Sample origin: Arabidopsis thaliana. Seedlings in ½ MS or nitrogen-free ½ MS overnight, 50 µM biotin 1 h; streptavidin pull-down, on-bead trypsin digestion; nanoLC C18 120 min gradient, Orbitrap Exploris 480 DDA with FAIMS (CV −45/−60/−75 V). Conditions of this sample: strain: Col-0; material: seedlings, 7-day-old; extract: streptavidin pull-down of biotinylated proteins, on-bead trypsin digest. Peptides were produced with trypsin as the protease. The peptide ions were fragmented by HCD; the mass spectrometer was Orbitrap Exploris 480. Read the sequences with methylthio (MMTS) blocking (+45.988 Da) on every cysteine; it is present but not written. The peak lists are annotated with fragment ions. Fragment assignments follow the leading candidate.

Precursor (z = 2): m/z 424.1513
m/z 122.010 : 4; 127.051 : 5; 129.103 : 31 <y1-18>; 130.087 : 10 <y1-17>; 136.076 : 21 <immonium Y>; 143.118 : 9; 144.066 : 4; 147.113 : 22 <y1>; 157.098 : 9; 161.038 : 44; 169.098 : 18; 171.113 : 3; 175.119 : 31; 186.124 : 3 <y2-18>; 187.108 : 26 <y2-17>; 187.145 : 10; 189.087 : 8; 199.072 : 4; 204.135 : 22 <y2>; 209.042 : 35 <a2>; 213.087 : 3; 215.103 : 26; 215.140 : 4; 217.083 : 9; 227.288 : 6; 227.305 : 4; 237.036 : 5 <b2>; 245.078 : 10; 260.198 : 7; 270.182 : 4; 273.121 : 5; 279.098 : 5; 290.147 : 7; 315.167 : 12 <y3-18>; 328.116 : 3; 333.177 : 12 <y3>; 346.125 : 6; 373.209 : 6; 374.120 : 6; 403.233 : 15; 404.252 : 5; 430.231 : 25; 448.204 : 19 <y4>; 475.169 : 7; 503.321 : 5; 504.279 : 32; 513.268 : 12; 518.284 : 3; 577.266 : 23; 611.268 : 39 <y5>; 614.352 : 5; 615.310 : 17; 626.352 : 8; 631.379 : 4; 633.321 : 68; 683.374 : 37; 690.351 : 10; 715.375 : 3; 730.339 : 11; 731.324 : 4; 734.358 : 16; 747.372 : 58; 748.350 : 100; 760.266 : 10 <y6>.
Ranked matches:
1. SCYDEGK (confidence 0.99)
Modifications: only the fixed ones | Monoisotopic mass: 846.2888 Da | Precursor error: -0.9 ppm | Measured neutral mass: 846.288 Da | Order taken from the database: none